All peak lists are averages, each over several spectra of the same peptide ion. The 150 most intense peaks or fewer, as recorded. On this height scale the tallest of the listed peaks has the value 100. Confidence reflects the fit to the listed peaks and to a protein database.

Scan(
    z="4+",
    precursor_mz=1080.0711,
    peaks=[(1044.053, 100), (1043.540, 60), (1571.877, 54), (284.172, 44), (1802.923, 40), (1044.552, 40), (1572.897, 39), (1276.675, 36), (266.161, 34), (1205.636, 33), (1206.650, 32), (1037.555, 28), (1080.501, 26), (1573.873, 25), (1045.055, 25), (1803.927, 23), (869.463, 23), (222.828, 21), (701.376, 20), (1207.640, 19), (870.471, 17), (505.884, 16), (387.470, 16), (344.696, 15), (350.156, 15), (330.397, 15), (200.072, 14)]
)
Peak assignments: 701.376: y6, 869.463: y8, 870.471: y8 isotope, 1037.555: y10, 1043.540: b20 2+, 1044.053: b20 2+ isotope, 1044.552: b20 2+ 2nd isotope, 1045.055: b20 2+ 3rd isotope, 1205.636: y12, 1206.650: y12 isotope, 1207.640: y12 2nd isotope, 1276.675: y13, 1571.877: y16, 1572.897: y16 isotope
Leading candidate: ANTIGTRPDNGLLSLGVSYRFGQGEAAPVVAPAPAPAPEVQTK, 0.60

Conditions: The analysed material came from Escherichia coli. Spectra were acquired by HCD fragmentation.